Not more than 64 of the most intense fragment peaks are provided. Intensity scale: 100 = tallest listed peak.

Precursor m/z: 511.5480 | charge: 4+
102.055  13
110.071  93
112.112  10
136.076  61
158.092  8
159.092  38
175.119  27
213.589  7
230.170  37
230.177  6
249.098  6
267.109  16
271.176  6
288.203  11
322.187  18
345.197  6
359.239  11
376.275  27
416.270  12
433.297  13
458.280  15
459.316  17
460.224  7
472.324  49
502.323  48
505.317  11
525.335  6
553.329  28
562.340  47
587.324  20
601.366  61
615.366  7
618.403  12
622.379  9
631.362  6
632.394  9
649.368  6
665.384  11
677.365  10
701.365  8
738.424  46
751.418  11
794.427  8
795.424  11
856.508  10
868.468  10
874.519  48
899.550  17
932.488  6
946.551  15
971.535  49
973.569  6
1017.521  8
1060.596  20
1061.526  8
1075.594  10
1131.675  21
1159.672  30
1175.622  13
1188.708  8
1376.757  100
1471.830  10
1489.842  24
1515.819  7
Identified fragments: 376.28 y1 +K[TMT6plex], 505.32 y2 +E, 618.40 y3 +L, 345.20 b1 +[TMT6plex]-D, 460.22 b2 +D, 973.57 b5 +VGK[TMT6plex], 1060.60 b6 +S, 1159.67 b7 +V, 1131.68 a7, 102.06 imm(E), 110.07 imm(H), 230.17 tag ion
Peptide: [TMT6plex]-DDVGK[TMT6plex]SVHELEK[TMT6plex] (confidence 99%)
PTMs: a TMT 6/10/11-plex tag on the N-terminus, a TMT 6/10/11-plex tag on K5 and a TMT 6/10/11-plex tag on K12
Formula: C81[13C]12H154N19[15N]3O28
Precursor error: +0.6 ppm
Protein's organism: Homo sapiens
Residues whose order the peaks leave open: V3-K5, H8-E9

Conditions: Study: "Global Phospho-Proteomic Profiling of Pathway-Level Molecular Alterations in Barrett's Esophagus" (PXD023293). The material is from Homo sapiens. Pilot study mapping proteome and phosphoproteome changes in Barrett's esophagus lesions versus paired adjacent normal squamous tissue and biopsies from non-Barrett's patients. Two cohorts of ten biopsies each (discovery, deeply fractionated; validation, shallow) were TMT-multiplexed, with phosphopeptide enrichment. For digestion, trypsin was used. Measured on Q Exactive HF-X. Peaks come from MaxQuant's processed lists, in which most multiply charged fragments are given as 1+.